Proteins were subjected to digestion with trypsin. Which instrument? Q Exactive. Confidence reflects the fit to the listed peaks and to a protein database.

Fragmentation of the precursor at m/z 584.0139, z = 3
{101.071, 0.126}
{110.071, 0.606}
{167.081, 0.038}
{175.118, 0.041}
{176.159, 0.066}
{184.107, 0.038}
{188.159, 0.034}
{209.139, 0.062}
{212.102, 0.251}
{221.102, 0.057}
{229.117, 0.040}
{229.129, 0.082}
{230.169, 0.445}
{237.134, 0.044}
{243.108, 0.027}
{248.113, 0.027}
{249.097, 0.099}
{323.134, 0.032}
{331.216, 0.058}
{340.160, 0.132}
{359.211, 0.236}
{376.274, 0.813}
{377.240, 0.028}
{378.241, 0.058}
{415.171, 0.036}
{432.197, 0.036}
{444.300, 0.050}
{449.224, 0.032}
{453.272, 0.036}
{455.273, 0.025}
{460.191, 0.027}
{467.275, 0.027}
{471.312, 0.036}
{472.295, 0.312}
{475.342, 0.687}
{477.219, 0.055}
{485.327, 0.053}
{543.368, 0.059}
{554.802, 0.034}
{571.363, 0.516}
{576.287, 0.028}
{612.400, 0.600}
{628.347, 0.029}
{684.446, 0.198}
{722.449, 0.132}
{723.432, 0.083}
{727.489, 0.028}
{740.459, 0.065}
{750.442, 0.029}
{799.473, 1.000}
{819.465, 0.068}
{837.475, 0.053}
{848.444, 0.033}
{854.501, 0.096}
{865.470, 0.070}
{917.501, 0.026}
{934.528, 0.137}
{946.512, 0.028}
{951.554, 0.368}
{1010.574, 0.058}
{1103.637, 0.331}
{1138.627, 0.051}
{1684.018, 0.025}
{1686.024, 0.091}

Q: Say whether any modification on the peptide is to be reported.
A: Yes, it bears a TMT 6/10/11-plex tag on the N-terminus and a TMT 6/10/11-plex tag on K11.

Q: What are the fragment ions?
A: 376.274: y1; 475.342: y2; 612.400: y3; 740.459: y4; 854.501: y5; 951.554: y6; 359.211: b1; 472.295: b2; 571.363: b3; 684.446: b4; 799.473: b5; 1010.574: b7; 1138.627: b8; 722.449: y4-H2O; 723.432: y4-NH3; 837.475: y5-NH3; 934.528: y6-NH3; 331.216: a1; 444.300: a2; 543.368: a3; 184.107: PN-CO internal; 209.139: HV-CO internal; 212.102: PN internal; 229.117: ID internal; 237.134: HV internal; 243.108: NQ internal; 340.160: PNQ internal; 477.219: PNQH internal; 576.287: PNQHV internal; 101.071: Imm-Q; 110.071: Imm-H; 230.169: tag ion

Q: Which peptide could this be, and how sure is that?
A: (tmt)-ELVIDPNQHVK(tmt) (99%)